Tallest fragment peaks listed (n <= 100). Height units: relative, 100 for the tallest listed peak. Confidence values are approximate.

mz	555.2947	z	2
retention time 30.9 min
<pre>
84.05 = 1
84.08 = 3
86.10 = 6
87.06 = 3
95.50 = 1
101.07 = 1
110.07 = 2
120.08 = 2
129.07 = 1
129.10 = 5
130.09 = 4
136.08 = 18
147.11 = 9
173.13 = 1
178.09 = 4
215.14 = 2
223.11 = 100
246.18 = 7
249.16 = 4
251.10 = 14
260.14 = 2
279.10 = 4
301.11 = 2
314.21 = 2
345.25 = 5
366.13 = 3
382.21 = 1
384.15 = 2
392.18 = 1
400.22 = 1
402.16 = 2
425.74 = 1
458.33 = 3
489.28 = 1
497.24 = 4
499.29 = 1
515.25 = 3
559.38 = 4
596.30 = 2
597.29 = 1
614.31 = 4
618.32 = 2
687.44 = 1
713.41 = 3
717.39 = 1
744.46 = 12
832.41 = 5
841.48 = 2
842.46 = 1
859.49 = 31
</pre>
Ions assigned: 147.11 is y1, 246.18 is y2, 345.25 is y3, 458.33 is y4, 559.38 is y5, 687.44 is y6, 744.46 is y7, 859.49 is y8, 251.10 is b2, 366.13 is b3, 129.10 is y1-H2O, 130.09 is y1-NH3, 841.48 is y8-H2O, 842.46 is y8-NH3, 223.11 is a2, 215.14 is int TL, 279.10 is int YD, 301.11 is int DGQ, 314.21 is int TLV, 400.22 is int GQTL, 402.16 is int DGQT, 84.05 is imm(Q-NH3), 84.08 is imm(K-NH3), 86.10 is imm(L/I), 101.07 is imm(Q), 136.08 is imm(Y)
Proposed peptide: SYDGQTLVVK
Reliability: 0.99
Could also be: -
Chemical formula: C49H80N12O17 | Share of listed intensity explained: 82% | Cleavages seen: 8 of 9 | Protein: Spermidine/putrescine import ATP-binding protein PotA (potA, A1B401)

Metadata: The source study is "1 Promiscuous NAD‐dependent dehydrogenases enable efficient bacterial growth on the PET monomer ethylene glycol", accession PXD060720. The sample analysed here came from Paracoccus denitrificans SD1. Sample conditions: material: cells. The protease here was trypsin. Fragmentation was carried out by HCD, with Orbitrap Exploris 480 as the instrument.